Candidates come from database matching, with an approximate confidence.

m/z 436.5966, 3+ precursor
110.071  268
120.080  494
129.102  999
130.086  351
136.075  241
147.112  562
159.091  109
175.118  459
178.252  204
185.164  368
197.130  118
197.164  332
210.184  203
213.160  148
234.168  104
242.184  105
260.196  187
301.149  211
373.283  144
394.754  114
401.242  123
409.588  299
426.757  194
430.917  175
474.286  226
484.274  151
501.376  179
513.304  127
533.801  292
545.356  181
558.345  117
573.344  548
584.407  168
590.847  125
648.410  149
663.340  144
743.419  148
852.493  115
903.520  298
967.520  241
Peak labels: 120.080 is imm(F); 129.102 is y1-H2O; 130.086 is y1-NH3; 147.112 is y1; 242.184 is b2; 260.196 is y2; 373.283 is y3; 394.754 is y7-CH4SO^2+; 426.757 is y7^2+; 430.917 is precursor-NH3^3+; 484.274 is y8^2+; 501.376 is y4; 513.304 is b5; 533.801 is y9^2+; 648.410 is y5; 852.493 is y7; 967.520 is y8
Best match: KIVDGFM(+15.99)KLLK
Match confidence: very high
Other contenders: -
Elemental formula: C61H106N14O15S
Calculated monoisotopic mass: 1306.7683 Da
Bonds covered: 9 of 10
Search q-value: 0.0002
Precursor neutral mass: 1306.768 Da

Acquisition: Conditions of this sample: organism: Saccharomyces cerevisiae. enzyme=trypsin. Fragmentation = HCD.